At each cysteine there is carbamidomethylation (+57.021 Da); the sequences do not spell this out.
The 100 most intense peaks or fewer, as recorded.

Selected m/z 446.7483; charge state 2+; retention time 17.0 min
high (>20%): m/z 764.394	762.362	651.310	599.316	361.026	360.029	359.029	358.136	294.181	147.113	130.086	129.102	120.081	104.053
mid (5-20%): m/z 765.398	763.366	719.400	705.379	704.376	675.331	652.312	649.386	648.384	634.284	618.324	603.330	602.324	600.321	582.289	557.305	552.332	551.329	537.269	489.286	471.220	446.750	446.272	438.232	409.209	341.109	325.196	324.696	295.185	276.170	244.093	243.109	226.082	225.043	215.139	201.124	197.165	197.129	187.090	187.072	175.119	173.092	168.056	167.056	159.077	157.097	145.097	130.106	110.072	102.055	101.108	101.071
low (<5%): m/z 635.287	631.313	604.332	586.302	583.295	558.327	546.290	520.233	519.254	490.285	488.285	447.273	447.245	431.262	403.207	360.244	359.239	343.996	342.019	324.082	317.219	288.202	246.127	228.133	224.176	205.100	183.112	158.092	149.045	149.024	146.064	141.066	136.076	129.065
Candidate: KINQDFK
Assignment confidence: 0.99
Lower-ranked matches: nothing close
PTMs: none; Molecular formula: C40H65N11O12; Calculated mass: 891.4814 Da; Precursor mass error: +0.7 ppm; Backbone bonds with an ion: 6 of 6; Measured neutral mass: 891.482 Da; Residues whose order the peaks leave open: none
Peak labels: 101.071 Imm-Q, 101.108 a1, 120.081 Imm-F, 129.102 y1-H2O, 130.086 y1-NH3, 130.106 y1-H2O iso1, 147.113 y1, 224.176 b2-H2O, 276.170 y2-H2O, 294.181 y2, 295.185 y2 iso1, 358.136 internal NQD, 409.209 y3, 438.232 precursor-NH3(2+), 446.750 precursor(2+), 471.220 internal INQD, 519.254 y4-H2O, 537.269 y4, 582.289 b5-NH3, 583.295 b5-NH3 iso1, 599.316 b5, 600.321 b5 iso1, 634.284 y5-NH3, 635.287 y5-NH3 iso1, 651.310 y5, 652.312 y5 iso1, 764.394 y6, 765.398 y6 iso1

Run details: Species: Bacillus amyloliquefaciens. Recorded for this sample: strain: Ba168 (CGMCC 6462); material: culture supernatant proteins; medium: inorganic nitrogen medium (glucose, ammonium sulfate); time: 72 h; extract: ammonium sulfate precipitate, tryptic digest. The proteins underwent trypsin digestion. The measurements were made on Q Exactive.